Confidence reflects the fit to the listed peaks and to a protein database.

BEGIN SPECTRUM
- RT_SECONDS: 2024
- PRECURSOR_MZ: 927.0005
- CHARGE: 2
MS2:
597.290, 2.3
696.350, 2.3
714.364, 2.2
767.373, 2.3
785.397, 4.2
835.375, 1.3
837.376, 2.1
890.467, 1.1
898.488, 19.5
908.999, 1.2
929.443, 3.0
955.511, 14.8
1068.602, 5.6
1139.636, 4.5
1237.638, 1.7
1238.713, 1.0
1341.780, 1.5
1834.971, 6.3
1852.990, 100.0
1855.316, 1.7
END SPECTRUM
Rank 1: TPDVTTVALGPGQLGLDAK [90%]
Modified residues: none; Formula: C81H137N21O28; Precursor mass error: -4.2 ppm; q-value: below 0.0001; Protein: Endothelin-converting enzyme 1 (PDIGIT_LOCUS13256, A0A9W4XYP4); Precursor neutral mass: 1851.986 Da
Assignments: 597.290: b(6)-H2O | 696.350: b(7)-H2O | 714.364: b(7) | 785.397: b(8) | 898.488: b(9) | 955.511: b(10) | 1068.602: y(11) | 1139.636: y(12) | 1237.638: b(13) | 1238.713: y(13) | 1852.990: precursor

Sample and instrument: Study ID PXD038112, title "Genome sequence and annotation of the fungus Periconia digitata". The specimen is from Periconia digitata. Sample conditions: strain: Y3 (CNCM I-4278); material: mycelium. Proteins were proteolysed with trypsin. What were the spectra measured on? timsTOF Pro.